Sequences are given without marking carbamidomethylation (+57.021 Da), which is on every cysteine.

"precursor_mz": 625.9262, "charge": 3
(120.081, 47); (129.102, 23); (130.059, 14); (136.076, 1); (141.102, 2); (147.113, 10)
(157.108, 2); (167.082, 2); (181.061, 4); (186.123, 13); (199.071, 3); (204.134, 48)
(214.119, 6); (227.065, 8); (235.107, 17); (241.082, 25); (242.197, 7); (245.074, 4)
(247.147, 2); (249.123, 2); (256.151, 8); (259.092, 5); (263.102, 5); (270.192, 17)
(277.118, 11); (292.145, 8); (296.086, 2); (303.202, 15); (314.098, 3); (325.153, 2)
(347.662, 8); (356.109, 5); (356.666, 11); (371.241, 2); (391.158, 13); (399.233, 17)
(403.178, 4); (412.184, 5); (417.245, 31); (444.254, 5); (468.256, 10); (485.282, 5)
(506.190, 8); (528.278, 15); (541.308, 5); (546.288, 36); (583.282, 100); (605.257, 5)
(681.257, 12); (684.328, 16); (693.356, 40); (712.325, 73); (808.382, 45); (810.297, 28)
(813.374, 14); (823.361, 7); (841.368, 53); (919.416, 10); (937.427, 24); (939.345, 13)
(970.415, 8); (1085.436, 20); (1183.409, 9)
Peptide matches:
#1 RIES(+79.97)DEEEDFENVGK (confidence 0.99)
Formula: C74H115N20O35P
Share of listed intensity explained: 87%
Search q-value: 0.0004
Protein: Remodeling and spacing factor 1 (RSF1, Q96T23)
Protein positions: 1342-1356
Peak annotations: 120.081 = imm F, 129.102 = y1-H2O, 147.113 = y1, 186.123 = y2-H2O, 204.134 = y2, 214.119 = internal NV, 227.065 = internal DE-H2O, 235.107 = internal DF-CO, 241.082 = internal EE-H2O, 242.197 = a2, 245.074 = internal DE, 249.123 = internal FE-CO, 259.092 = internal EE, 263.102 = internal DF, 270.192 = b2, 277.118 = internal FE, 292.145 = b5-H3PO4++, 303.202 = y3, 356.666 = b6-H3PO4++, 371.241 = a3, 391.158 = internal FEN, 399.233 = b3, 417.245 = y4, 468.256 = b4-H3PO4, 506.190 = internal DFEN, 528.278 = y5-H2O, 546.288 = y5, 583.282 = b5-H3PO4, 681.257 = b5, 693.356 = y6, 712.325 = b6-H3PO4, 808.382 = y7, 810.297 = b6, 841.368 = b7-H3PO4, 919.416 = y8-H2O, 937.427 = y8, 939.345 = b7, 970.415 = b8-H3PO4, 1085.436 = b9-H3PO4, 1183.409 = b9

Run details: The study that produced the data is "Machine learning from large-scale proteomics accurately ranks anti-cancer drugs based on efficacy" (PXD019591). The sample derives from Homo sapiens. Experimental condition: material: cancer cell line. The digestion used trypsin. Measurements were performed with Q Exactive Plus as the instrument.